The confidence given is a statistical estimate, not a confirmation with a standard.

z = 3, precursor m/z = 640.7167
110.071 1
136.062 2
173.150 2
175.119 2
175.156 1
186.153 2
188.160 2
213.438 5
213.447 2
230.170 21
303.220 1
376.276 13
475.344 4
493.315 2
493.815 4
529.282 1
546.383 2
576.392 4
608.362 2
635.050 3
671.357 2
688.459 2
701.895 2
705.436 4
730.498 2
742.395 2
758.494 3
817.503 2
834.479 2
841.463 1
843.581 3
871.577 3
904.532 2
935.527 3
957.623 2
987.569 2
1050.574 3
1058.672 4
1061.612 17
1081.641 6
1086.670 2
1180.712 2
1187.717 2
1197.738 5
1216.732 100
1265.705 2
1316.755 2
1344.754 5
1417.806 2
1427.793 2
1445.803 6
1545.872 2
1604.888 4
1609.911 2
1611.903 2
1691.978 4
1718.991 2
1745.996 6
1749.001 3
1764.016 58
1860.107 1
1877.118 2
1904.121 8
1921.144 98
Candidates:
1. (tmt)-GNK(tmt)LNTEETVK(tmt) 90%
Molecular formula: C75[13C]12H149N18[15N]3O26; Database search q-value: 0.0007; Protein: Phosphatidylinositol 4,5-bisphosphate 3-kinase catalytic subunit beta isoform (PIK3CB, P42338); Protein's organism: Homo sapiens; Neutral mass: 1919.128 Da; Stretches of unproven order: G1-K3
Fragment annotation: {"230.170": "cleaved tag", "376.276": "y1", "475.344": "y2", "493.315": "b5++", "576.392": "y3", "608.362": "b7++", "705.436": "y4", "730.498": "a3", "758.494": "b3", "834.479": "y5", "843.581": "a4", "871.577": "b4", "935.527": "y6", "1058.672": "a6", "1086.670": "b6", "1316.755": "a8", "1344.754": "b8", "1417.806": "a9", "1427.793": "b9-H2O", "1445.803": "b9"}

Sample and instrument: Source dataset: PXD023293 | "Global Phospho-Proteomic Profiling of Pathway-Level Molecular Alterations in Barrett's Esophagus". The sample was taken from Homo sapiens. Conditions of this sample: material: esophageal biopsy; multiplexed: Barrett's esophagus, paired adjacent normal and non-Barrett's control biopsies. Proteolysis: trypsin. The instrument in this experiment was Q Exactive HF-X. Charge deconvolution was applied to those fragments whose charge was readable.